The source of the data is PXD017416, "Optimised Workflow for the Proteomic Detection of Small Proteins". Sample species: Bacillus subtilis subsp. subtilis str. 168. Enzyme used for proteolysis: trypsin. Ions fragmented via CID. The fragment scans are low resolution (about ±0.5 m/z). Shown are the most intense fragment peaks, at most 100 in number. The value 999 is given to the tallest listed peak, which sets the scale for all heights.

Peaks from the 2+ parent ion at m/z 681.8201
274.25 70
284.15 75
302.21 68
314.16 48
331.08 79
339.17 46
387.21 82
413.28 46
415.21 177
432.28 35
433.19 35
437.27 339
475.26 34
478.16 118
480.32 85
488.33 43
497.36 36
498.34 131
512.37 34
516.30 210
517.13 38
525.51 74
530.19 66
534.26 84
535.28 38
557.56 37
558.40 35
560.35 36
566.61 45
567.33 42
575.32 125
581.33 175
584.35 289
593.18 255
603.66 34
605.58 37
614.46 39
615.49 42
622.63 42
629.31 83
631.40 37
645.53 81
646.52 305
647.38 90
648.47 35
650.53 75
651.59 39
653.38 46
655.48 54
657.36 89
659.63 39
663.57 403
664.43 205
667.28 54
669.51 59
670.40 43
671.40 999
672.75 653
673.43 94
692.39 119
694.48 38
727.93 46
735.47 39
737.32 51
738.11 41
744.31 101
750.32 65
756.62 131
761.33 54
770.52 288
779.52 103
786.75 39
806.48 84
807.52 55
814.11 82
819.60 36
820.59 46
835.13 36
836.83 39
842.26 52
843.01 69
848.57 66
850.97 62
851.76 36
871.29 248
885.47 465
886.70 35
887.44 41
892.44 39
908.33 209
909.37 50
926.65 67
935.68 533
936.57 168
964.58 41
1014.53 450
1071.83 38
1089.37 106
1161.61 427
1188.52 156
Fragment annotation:
| m/z | ion |
|---|---|
| 274.25 | y2 |
| 437.27 | y3 |
| 584.35 | y4 |
| 671.40 | y5 |
| 770.52 | y6 |
| 885.47 | y7 |
| 1014.53 | y8 |
| 1161.61 | y9 |
| 581.33 | y9^2 |
| 478.16 | b4 |
| 593.18 | b5 |
| 692.39 | b6 |
| 1089.37 | b9 |
| 1188.52 | b10 |
| 567.33 | y4-NH3 |
| 653.38 | y5-H2O |
| 331.08 | b3-H2O |
| 575.32 | b5-H2O |
| 761.33 | b7-H2O |
| 908.33 | b8-H2O |
| 672.75 | precursor-H2O^2 |
| 909.37 | b8-H2O 13C |
Candidate: [+57.0215]-GSFEDVSFYVR
ID confidence: more likely than not